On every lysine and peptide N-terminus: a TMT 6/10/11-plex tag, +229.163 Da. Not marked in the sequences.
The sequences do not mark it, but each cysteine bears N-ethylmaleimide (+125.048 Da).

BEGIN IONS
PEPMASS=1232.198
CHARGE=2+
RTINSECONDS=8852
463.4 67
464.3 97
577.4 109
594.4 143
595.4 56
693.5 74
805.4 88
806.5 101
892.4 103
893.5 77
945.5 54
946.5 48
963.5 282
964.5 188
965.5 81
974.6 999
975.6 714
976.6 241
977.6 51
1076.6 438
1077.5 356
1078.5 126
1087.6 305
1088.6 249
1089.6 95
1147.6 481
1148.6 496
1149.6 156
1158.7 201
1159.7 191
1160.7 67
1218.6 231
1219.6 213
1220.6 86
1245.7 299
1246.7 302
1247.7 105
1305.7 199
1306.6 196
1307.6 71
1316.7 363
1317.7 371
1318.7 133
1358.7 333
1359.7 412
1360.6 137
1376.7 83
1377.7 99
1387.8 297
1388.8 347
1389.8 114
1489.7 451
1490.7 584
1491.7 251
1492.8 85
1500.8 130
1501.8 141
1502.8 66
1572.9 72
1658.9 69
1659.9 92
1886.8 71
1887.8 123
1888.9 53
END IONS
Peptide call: YAICSALAASALPALVMSK
P(correct): 99%
Other possibilities: none
Monoisotopic mass: 2462.3683 Da | Explained intensity: 64% | Bond coverage: 15 of 18 | From protein: Large ribosomal subunit protein uL4 (Rpl4, Q9D8E6) | Measured neutral mass: 2462.381 Da | Order not shown by the fragments: Y1-A2, P13-A14, S18-K19
Fragment ions:
- y2, 463.4
- b2, 464.3
- b3, 577.4
- y3, 594.4
- y3 M+1, 595.4
- y4, 693.5
- b4, 805.4
- y5, 806.5
- b5, 892.4
- b6-H2O, 945.5
- b6, 963.5
- b6 M+1, 964.5
- y7, 974.6
- y7 M+1, 975.6
- b7, 1076.6
- b7 M+1, 1077.5
- y8, 1087.6
- y8 M+1, 1088.6
- b8, 1147.6
- y9, 1158.7
- b9, 1218.6
- b9 M+1, 1219.6
- y10, 1245.7
- b10, 1305.7
- b10 M+1, 1306.6
- y11, 1316.7
- y11 M+1, 1317.7
- b11-H2O, 1358.7
- b11, 1376.7
- y12, 1387.8
- b12, 1489.7
- y13, 1500.8
- y13 M+1, 1501.8
- y15, 1658.9

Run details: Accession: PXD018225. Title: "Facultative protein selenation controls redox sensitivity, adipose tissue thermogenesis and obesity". The sample is from Mus musculus. The study developed a mass spectrometric method to detect selenium incorporated into proteins in place of sulfur, focusing on thermogenic adipose tissue in mice. It examined facultative selenocysteine incorporation at cysteine sites such as UCP1 C253 and the effect of dietary selenium supplementation. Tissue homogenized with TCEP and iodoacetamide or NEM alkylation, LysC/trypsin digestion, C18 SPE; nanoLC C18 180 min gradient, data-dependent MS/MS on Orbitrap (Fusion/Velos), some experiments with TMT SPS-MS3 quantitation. Digestion of the proteins employed trypsin. Spectra were recorded on LTQ Orbitrap Velos using CID fragmentation. Fragments were measured at unit resolution, so match them within 0.5 m/z.